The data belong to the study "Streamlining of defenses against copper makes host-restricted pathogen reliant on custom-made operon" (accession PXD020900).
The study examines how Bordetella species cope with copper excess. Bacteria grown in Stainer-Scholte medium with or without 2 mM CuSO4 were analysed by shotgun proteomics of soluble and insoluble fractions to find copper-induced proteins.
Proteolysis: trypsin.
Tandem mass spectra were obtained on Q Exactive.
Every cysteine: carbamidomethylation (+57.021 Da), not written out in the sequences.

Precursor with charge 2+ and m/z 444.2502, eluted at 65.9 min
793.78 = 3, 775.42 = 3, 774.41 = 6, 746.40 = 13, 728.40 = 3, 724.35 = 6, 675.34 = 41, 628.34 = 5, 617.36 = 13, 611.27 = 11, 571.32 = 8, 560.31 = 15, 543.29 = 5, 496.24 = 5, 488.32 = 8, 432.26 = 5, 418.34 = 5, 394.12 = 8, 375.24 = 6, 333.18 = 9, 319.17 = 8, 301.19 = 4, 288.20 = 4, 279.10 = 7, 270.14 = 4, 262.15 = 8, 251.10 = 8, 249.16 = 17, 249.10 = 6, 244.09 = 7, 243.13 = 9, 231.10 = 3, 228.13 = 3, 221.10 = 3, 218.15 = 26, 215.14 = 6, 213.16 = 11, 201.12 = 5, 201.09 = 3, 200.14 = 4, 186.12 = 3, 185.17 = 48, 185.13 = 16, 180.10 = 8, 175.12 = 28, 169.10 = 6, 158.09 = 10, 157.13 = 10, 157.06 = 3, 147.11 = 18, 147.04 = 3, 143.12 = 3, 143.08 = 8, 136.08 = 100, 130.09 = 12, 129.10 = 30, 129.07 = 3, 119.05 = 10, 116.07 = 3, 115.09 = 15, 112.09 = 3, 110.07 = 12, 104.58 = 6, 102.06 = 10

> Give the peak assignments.
175.12 is y1 +R, 319.17 is y3 +SG, 432.26 is y4 +L, 560.31 is y5 +Q, 675.34 is y6 +D, 774.41 is y7 +V, 213.16 is b2 +LV, 158.09 is y1-NH3, 543.29 is y5-NH3, 185.17 is a2, 112.09 is imm(R-NH3)

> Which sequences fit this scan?
LVDQLSGR (0.99)
Probably co-isolated: YLDYDAK, 2+, precursor 444.21. Ions: 147.11 is y1, 218.15 is y2, 333.18 is y3, 496.24 is y4, 611.27 is y5, 724.35 is y6